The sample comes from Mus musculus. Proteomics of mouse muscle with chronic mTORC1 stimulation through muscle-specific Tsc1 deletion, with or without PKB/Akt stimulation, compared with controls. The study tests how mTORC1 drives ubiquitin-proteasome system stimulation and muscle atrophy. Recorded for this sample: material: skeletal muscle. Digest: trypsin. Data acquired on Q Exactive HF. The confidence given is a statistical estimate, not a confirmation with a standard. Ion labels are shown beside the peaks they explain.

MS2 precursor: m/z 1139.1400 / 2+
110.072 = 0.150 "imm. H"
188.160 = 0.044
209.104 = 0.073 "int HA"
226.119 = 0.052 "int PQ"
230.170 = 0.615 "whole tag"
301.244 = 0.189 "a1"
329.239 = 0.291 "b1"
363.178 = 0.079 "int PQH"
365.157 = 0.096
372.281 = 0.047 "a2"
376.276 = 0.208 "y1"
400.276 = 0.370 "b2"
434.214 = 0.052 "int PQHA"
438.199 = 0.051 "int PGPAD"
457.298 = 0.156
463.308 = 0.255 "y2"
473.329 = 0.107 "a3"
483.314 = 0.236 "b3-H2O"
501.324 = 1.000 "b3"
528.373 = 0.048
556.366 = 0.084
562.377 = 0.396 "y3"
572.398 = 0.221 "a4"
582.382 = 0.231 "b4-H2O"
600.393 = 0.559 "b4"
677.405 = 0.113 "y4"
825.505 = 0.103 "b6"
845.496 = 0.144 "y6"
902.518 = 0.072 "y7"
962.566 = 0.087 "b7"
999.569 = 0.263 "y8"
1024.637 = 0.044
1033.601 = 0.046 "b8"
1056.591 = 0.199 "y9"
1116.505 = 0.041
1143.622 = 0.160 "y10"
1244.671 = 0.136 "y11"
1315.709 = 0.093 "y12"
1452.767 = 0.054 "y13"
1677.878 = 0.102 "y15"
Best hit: (+229.16)-VATVPQHATSGPGPADVSK(+229.16) - 0.99
PTMs: a TMT 6/10/11-plex tag on the N-terminus and a TMT 6/10/11-plex tag on K19 | Chemical formula: C94[13C]8H167N25[15N]2O31 | Precursor mass error: +5.4 ppm | Matched intensity: 93% | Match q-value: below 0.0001 | Protein: Filamin-A (Flna, Q8BTM8) | Protein positions: 2541-2559 | Measured neutral mass: 2276.265 Da